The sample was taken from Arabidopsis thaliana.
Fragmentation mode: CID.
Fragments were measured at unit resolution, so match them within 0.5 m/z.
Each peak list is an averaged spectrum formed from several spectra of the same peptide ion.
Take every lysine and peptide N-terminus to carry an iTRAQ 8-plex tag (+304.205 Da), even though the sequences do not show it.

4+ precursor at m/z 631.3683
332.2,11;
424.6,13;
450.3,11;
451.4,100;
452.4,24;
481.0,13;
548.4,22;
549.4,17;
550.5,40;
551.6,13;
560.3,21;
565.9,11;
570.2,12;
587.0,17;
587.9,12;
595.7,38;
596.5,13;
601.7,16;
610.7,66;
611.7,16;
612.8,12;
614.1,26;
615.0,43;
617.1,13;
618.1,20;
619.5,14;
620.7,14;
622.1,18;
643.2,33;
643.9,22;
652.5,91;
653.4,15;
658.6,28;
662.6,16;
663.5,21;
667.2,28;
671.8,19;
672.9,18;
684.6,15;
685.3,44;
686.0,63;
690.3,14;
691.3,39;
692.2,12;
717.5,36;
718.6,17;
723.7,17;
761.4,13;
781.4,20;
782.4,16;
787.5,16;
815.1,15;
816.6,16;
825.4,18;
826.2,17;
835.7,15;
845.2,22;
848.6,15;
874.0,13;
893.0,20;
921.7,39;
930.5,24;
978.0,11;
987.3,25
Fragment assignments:
mz,ion
451.4,y1
550.5,y2
663.5,y3
610.7,y8^2+
667.2,y9^2+
717.5,y10^2+
662.6,b3
848.6,b4
652.5,b8^2+
874.0,b12^2+
921.7,b13-H2O^2+
452.4,y1 M+1
551.6,y2 M+1
Candidate sequences: {"DIQ(deam)WLQTITNMPILVK": "90%"}
PTMs: deamidation on Q3; Matched intensity: 33%; Backbone bonds with an ion: 9 of 15; Protein: Glycolate oxidase 2 (GLO2, Q9LRS0); Protein positions: 215-230; Organism: Arabidopsis thaliana; Order taken from the database: D1-Q3, L5-Q6, T9-P12